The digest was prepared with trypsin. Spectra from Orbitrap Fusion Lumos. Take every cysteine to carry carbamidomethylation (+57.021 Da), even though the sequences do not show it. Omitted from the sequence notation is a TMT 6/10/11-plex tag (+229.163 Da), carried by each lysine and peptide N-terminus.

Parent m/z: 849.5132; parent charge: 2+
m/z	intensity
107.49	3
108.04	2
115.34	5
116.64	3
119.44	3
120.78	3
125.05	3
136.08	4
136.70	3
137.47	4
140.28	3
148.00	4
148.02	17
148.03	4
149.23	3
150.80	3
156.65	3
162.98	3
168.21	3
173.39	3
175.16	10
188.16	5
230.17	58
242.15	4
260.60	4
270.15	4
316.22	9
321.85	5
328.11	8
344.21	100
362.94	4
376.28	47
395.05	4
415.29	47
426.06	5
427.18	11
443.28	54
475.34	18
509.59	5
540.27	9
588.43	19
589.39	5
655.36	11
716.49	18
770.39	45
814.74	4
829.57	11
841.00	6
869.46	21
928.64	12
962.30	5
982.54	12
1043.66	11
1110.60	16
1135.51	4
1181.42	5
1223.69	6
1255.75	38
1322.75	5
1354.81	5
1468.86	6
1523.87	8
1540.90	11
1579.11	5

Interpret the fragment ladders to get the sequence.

The precursor ion (m/z 849.5132, charge 2+) has a neutral mass of 1697.012 Da.

y series from the C-terminal end, starting value H2O + H+ (19.018):
y1 376.28: +357.26 = K(+229.16)
y2 475.34: +99.06 = V
y3 588.43: +113.09 = L/I
y4 716.49: +128.06 = Q
y5 829.57: +113.08 = L/I
y6 928.64: +99.07 = V
y7 1043.66: +115.02 = D
y9 1255.75: +212.09 = tentatively D + P, order unknown
y10 1354.81: +99.06 = V
The whole peptide (MH+) lies 343.21 above the last y ion, matching N with the terminal +229.16

The b ladder begins at 1.007 (a proton) and is read from the N-terminus:
b1 344.21: +343.20 = N with the terminal +229.16
b2 443.28: +99.07 = V
b4 655.36: +212.08 = tentatively D + P, order unknown
b5 770.39: +115.03 = D
b6 869.46: +99.07 = V
b7 982.54: +113.08 = L/I
b8 1110.60: +128.06 = Q
b9 1223.69: +113.09 = L/I
b10 1322.75: +99.06 = V
Last b ion to MH+ minus water: 357.26 = K(+229.16)

The steps fix NV[gap 212.08]DVLQLVK, where a mass stands for residues that they leave open. L stands for leucine or isoleucine, which have the same mass.

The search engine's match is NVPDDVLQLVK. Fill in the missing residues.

212.08 Da is PD, whose residues add up to 212.080.
The whole peptide comes to 1697.013 Da, against 1697.012 measured.

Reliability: 99%
Assigned peaks: {"230.17": "tag ion", "242.15": "int(LQ)", "316.22": "a(1)", "328.11": "int(PDD)", "344.21": "b(1)", "376.28": "y(1)", "415.29": "y(5) 2+", "427.18": "int(VPDD)", "443.28": "b(2)", "475.34": "y(2)", "540.27": "int(PDDVL)", "588.43": "y(3)", "655.36": "b(4)", "716.49": "y(4)", "770.39": "b(5)", "829.57": "y(5)", "841.00": "precursor-NH3 2+", "869.46": "b(6)", "928.64": "y(6)", "982.54": "b(7)", "1043.66": "y(7)", "1110.60": "b(8)", "1223.69": "b(9)", "1255.75": "y(9)", "1322.75": "b(10)", "1354.81": "y(10)"}